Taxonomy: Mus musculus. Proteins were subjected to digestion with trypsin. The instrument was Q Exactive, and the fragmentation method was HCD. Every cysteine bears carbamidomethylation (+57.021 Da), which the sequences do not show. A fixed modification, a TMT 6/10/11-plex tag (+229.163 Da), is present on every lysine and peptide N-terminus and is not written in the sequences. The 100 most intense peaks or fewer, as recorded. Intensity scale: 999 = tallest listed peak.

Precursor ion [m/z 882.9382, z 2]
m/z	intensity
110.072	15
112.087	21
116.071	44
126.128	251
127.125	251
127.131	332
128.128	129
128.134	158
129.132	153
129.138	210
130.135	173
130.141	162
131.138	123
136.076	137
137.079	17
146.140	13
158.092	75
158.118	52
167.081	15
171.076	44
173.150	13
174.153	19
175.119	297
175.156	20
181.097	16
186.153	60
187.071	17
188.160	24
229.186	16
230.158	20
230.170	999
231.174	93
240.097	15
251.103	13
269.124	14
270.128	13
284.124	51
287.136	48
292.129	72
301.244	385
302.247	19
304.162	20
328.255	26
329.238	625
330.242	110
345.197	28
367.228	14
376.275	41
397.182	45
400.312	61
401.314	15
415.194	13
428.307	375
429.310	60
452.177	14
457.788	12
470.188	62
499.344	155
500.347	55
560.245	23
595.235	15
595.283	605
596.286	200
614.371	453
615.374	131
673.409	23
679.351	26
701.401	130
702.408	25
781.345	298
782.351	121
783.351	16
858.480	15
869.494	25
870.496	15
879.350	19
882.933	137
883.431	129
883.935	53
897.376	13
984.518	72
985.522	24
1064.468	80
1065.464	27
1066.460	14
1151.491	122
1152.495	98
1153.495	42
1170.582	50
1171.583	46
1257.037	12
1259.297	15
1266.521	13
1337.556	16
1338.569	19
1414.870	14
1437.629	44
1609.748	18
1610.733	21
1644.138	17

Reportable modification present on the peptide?
Yes. What should be reported: deamidation on N4 and deamidation on N8.

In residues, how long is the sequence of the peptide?
Residues: 14.

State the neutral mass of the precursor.
From (m/z − 1.00728) × 2 we get 1763.862 Da.

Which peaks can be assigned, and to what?
y1+ +R (175.119), y2+ +E (304.162), y4+ +YQ (595.283), y6+ +AD (781.345), y9+ +PAN[+0.9840] (1064.468), y10+ +S (1151.491), y11+ +N[+0.9840] (1266.521), y12+ +A (1337.556), b1+ +V (329.238), b2+ +V (428.307), b3+ +A (499.344), b4+ +N[+0.9840] (614.371), b5+ +S (701.401), b7+ +PA (869.494), b8+ +N[+0.9840] (984.518), b10+ +AD (1170.582), y1-NH3+ (158.092), y2-NH3+ (287.136), y3-NH3+ (415.194), y7-NH3+ (879.350), a1+ (301.244), a2+ (400.312), a5+ (673.409), p++ (882.933), internal-AN[+0.9840] (187.071), internal-PAN[+0.9840] (284.124), internal-YQ (292.129), internal-PAN[+0.9840]AD (470.188), Imm-R-NH3 (112.087), Imm-Y (136.076), intact tag (230.170), tag reporter (126.128), tag reporter (127.125), tag reporter (127.131), tag reporter (128.128), tag reporter (128.134), tag reporter (129.132), tag reporter (129.138), tag reporter (130.135), tag reporter (130.141), tag reporter (131.138), Imm-Y isotope (137.079), intact tag isotope (231.174), a1+ isotope (302.247), b1+ isotope (330.242), a2+ isotope (401.314), b2+ isotope (429.310), b3+ isotope (500.347), y4+ isotope (596.286), b4+ isotope (615.374), b5+ isotope (702.408), y6+ isotope (782.351), y6+ 2nd isotope (783.351), b7+ isotope (870.496), p++ isotope (883.431), p++ 2nd isotope (883.935), b8+ isotope (985.522), y9+ isotope (1065.464), y9+ 2nd isotope (1066.460), y10+ isotope (1152.495), y10+ 2nd isotope (1153.495), b10+ isotope (1171.583), y12+ isotope (1338.569)

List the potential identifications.
  VVAN[+0.9840]SPAN[+0.9840]ADYQER, highly likely, 90%

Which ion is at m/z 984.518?
That peak, m/z 984.518, is b8+: the first 8 residues (VVANSPAN), charge 1+.

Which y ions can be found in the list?
y1, y2, y4, y6, y9, y10, y11 and y12.